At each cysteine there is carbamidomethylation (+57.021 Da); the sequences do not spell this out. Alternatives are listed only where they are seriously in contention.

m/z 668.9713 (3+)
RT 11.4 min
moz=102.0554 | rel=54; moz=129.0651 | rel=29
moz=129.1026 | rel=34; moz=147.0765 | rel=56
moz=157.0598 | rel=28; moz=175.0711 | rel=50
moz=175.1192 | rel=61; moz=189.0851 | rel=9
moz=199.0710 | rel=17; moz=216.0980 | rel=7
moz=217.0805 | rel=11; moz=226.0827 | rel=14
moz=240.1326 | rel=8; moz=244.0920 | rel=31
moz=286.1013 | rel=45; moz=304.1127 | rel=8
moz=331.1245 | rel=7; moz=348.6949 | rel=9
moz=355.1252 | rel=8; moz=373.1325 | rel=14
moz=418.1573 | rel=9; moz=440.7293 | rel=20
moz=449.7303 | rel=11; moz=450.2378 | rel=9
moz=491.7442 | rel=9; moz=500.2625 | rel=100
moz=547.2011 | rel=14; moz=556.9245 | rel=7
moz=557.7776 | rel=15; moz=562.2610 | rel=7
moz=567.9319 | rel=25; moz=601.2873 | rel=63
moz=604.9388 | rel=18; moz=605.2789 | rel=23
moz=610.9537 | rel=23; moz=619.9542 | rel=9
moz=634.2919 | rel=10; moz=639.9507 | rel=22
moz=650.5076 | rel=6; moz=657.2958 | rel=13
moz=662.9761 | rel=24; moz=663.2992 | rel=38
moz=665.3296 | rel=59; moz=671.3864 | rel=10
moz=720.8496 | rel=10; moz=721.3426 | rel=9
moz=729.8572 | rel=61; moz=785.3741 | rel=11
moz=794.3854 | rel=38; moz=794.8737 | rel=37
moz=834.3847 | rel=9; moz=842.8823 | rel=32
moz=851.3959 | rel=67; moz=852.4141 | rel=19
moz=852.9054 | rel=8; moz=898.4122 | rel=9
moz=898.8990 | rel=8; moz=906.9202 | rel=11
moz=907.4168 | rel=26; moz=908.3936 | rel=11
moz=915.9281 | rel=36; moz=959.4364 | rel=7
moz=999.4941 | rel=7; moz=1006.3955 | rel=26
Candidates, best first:
1. SSENEEKSDTW(+15.99)HRVER (75%)
2. SSENEEKSDTWH(+15.99)RVER (10%)
Peak identities for the leading candidate: [(102.0554, "imm. E"), (147.0765, "a2"), (157.0598, "b2-H2O"), (175.0711, "b2"), (175.1192, "y1"), (189.0851, "SE-CO internal"), (199.0710, "SE-H2O internal"), (216.0980, "EN-CO internal"), (217.0805, "SE internal"), (226.0827, "EN-H2O internal"), (244.0920, "EN internal"), (286.1013, "b3-H2O"), (304.1127, "b3"), (331.1245, "SEN internal"), (348.6949, "y5++"), (355.1252, "ENE-H2O internal"), (373.1325, "ENE internal"), (418.1573, "b4"), (440.7293, "y6-H2O++"), (449.7303, "y6++"), (491.7442, "y7-NH3++"), (500.2625, "y7++"), (547.2011, "b5"), (557.7776, "y8++"), (567.9319, "y13+++"), (601.2873, "y9++"), (610.9537, "y14+++"), (662.9761, "precursor-H2O+++"), (663.2992, "precursor-NH3+++"), (665.3296, "y10++"), (720.8496, "y11-H2O++"), (721.3426, "y11-NH3++"), (729.8572, "y11++"), (785.3741, "y12-H2O++"), (794.3854, "y12++"), (842.8823, "y13-NH3++"), (851.3959, "y13++"), (906.9202, "y14-H2O++"), (907.4168, "y14-NH3++"), (915.9281, "y14++"), (959.4364, "y15++"), (999.4941, "y7"), (1006.3955, "b9")]

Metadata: Sampled organism(s): Arabidopsis thaliana. Sample details: strain: Col-0; material: seedling nuclei; time: 15-day-old seedlings; medium: MS medium with 1% sucrose; extract: nuclear protein extract. Enzyme: trypsin. Analysis was carried out on Q Exactive Plus.